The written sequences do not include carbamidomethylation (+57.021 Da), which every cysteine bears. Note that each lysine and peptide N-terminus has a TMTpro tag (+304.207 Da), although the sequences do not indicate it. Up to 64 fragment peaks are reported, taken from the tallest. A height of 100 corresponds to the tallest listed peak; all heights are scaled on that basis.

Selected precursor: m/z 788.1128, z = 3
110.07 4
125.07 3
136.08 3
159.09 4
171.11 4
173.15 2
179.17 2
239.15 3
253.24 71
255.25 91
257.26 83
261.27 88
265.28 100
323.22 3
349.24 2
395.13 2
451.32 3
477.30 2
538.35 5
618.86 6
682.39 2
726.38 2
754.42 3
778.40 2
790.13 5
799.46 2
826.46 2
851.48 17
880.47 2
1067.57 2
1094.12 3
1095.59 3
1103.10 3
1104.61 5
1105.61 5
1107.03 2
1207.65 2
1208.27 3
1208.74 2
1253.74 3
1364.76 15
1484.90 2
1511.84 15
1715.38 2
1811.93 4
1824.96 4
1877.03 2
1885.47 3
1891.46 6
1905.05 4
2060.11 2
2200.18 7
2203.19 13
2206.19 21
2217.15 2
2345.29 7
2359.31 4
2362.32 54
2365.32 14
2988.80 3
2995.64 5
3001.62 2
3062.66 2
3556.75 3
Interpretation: DKTPWQFPTDSK
Confidence in the match: 0.85
Other possibilities: anything else (0.15)
Share of listed intensity explained: 17% | Bond coverage: 7 of 11 | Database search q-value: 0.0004 | Order not shown by the fragments: D1-T3, P4-W5, T9-D10
Assignments:
- y(1) +K, 451.32
- y(2) +S, 538.35
- y(4) +TD, 754.42
- y(5) +P, 851.48
- b(3)^2 +DKT, 477.30
- b(5)^2 +PW, 618.86
- b(6) +Q, 1364.76
- b(7) +F, 1511.84
- b(10) +PTD, 1824.96
- precursor, 2362.32
- W immonium, 159.09

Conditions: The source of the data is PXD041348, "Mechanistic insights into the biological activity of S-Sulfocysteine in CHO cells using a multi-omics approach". The sample was sourced from Cricetulus griseus. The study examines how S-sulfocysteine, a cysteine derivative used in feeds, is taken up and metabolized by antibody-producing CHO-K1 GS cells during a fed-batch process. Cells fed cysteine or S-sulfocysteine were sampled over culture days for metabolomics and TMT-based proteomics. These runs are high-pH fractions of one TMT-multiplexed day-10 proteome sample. Sample conditions: run type: fraction series; strain: CHO-K1 GS; material: cells; extract: tryptic peptides, high pH reversed-phase fraction; fraction: fraction 4. Enzyme: trypsin. MS instrument: timsTOF Pro.